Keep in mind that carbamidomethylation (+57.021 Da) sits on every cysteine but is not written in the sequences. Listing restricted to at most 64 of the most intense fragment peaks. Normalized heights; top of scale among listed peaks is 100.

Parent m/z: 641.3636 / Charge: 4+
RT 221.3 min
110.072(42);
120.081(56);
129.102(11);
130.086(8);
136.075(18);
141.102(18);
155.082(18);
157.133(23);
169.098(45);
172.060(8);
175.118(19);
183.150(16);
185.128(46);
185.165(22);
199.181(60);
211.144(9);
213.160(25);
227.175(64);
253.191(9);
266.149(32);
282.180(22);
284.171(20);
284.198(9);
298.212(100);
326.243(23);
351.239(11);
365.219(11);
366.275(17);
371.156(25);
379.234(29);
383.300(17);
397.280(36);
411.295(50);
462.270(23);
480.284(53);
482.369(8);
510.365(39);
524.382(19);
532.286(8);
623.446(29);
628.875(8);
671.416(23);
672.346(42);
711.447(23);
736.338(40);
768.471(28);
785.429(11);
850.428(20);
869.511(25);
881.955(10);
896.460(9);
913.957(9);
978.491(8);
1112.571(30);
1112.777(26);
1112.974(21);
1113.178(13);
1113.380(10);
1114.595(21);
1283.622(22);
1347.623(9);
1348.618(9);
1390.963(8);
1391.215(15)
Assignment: LLALLVIPPAITPGTDQLGM(ox)FTHK
Estimated probability: 0.90
Competing matches: none
Chemical formula: C119H196N28O32S
Theoretical neutral mass: 2561.4291 Da
Precursor error: -1.5 ppm
Bonds covered: 10 of 23
Organism: Homo sapiens
Measured neutral mass: 2561.425 Da
Residues whose order the peaks leave open: P8-T12, P13-L18, G19-M20, F21-T22, H23-K24
Peak assignments:
* 284.171 = y2
* 532.286 = y4
* 736.338 = y6
* 1347.623 = y12
* 913.957 = y17^2
* 227.175 = b2
* 298.212 = b3
* 411.295 = b4
* 524.382 = b5
* 623.446 = b6
* 129.102 = y1-H2O
* 130.086 = y1-NH3
* 672.346 = y6-CH4SO
* 785.429 = y7-CH4SO
* 881.955 = y17-CH4SO^2
* 199.181 = a2
* 383.300 = a4
* 266.149 = internal PPA
* 282.180 = internal PAI
* 326.243 = internal LLV
* 371.156 = internal PGTD
* 379.234 = internal IPPA
* 397.280 = internal ALLV
* 110.072 = imm. H
* 120.081 = imm. F
* 1348.618 = y12+i

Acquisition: The analysed material came from Homo sapiens. Conditions of this sample: strain: HUVEC (primary human umbilical vein endothelial cells); material: endothelial cells; treatment: interleukin 1-beta; extract: nuclear protein fraction; method: label-free DDA, Q Exactive. The proteins were cleaved with trypsin. Fragmented using HCD.